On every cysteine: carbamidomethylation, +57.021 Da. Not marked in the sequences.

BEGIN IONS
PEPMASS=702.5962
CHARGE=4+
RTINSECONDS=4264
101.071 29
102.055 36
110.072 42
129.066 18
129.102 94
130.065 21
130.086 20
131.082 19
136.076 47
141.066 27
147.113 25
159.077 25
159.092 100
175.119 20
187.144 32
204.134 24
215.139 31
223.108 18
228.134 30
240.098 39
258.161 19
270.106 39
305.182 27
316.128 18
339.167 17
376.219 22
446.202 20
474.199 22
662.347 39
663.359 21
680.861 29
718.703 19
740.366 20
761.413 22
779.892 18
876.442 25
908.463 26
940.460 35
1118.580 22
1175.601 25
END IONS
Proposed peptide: ASEWVQQVSGLM[Oxidation]DGKGGGKDVSAQATGK
Estimated confidence: 0.90
Calculated mass: 2806.3556 Da
Share of listed intensity explained: 68%
Bond coverage: 13 of 27
Taxon: Homo sapiens
Neutral mass: 2806.356 Da
Order taken from the database: A1-S2, E3-W4, V5-V8, S9-D13, G14-K15, G17-K19, S22-Q24
Fragment matches: 101.071: imm Q, 102.055: imm E, 129.102: y1-H2O+, 130.086: y1-NH3+, 131.082: a2+, 141.066: b2-H2O+, 147.113: y1+, 159.077: b2+, 159.092: imm W, 204.134: y2+, 228.134: int(VQ), 270.106: b3-H2O+, 305.182: y3+, 316.128: int(EW), 376.219: y4+, 446.202: a4+, 474.199: b4+, 662.347: y7+, 680.861: y15++, 761.413: y8+, 876.442: y9+, 908.463: y20-CH4SO++, 940.460: y20++, 1118.580: y12+, 1175.601: y13+

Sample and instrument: The material is from Homo sapiens. The sample: material: primary fibroblasts; treatment: interleukin 1-beta; extract: cytoplasmic fraction; method: Q Exactive, data-dependent, label-free. Proteins were digested with trypsin. Ion dissociation was performed by HCD.